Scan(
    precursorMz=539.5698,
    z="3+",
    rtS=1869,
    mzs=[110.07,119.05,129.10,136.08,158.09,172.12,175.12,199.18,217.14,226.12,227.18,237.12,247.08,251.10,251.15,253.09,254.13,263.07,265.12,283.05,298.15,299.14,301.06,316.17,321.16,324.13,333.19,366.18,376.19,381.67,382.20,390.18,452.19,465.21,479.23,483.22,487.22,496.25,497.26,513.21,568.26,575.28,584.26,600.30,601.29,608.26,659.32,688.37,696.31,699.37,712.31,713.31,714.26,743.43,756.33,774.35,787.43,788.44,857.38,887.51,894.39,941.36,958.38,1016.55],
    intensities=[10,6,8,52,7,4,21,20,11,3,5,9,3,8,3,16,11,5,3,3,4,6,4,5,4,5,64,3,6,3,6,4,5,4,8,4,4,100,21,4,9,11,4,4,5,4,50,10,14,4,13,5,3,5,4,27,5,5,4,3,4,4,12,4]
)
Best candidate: MIHDAQM[Oxidation]DYYGTR - 0.75; or M[Oxidation]IHDAQMDYYGTR - 0.20
Too few site-determining ions to place the modification firmly.
Peaks accounted for (top candidate):
- 110.07: immonium H
- 136.08: immonium Y
- 158.09: y1-17
- 175.12: y1
- 217.14: a2
- 251.15: internal IH
- 253.09: internal HD
- 263.07: internal M[Oxidation]D
- 316.17: y3-17
- 321.16: y5-18(2+)
- 324.13: internal HDA
- 333.19: y3
- 366.18: internal IHD
- 382.20: b3
- 452.19: y7-18(2+)
- 479.23: y4-17
- 496.25: y4
- 568.26: b5
- 659.32: y5
- 696.31: b6
- 756.33: y6-18
- 774.35: y6
- 894.39: b8-64
- 941.36: b8-17
- 958.38: b8
Probable co-eluting peptide: IIAGDKEVVIAQNDK (3+, m/z 538.30): b2 227.18, y3 376.19, y5 575.28, y6 688.37, y7 787.43

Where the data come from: The sample was sourced from Homo sapiens. Acquired with HCD fragmentation.